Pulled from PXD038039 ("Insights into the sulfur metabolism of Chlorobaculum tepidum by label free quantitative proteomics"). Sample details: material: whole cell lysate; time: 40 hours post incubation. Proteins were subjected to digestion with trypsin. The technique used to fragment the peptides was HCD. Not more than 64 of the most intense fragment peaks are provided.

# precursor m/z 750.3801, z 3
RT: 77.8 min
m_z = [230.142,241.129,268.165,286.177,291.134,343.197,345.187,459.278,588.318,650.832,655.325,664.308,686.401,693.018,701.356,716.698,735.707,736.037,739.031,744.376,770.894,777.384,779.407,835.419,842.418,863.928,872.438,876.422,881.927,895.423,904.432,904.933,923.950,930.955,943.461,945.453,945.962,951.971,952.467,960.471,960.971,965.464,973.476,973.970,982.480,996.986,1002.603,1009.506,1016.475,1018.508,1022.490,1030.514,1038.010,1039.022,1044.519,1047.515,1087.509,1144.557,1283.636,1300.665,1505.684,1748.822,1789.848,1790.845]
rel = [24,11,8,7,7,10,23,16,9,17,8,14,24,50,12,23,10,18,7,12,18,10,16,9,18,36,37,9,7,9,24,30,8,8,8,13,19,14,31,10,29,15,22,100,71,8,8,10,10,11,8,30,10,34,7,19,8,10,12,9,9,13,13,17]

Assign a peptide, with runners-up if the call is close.
1) TAIGYGETRPVATNETEAGRR (0.99)

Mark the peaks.
y18-NH3²⁺ 973.970; y18²⁺ 982.480; y19³⁺ 693.018; y16²⁺ 872.438; y16-NH3²⁺ 863.928; y19²⁺ 1039.022; y19-NH3²⁺ 1030.514; y4²⁺ 230.142; y6²⁺ 345.187; y20³⁺ 716.698; y18-H2O²⁺ 973.476; y17-NH3²⁺+i 945.962; y14-NH3²⁺ 770.894; y12²⁺ 650.832; b17 1790.845; y4 459.278; y14²⁺ 779.407; y17-NH3²⁺ 945.453; y12-NH3 1283.636; precursor-H2O³⁺ 744.376; b4 343.197; b20²⁺ 1038.010; y9-NH3 1016.475; y12 1300.665; y5 588.318; y15-NH3²⁺ 835.419; y10-NH3 1087.509; b3-H2O 268.165; y18³⁺ 655.325; b3 286.177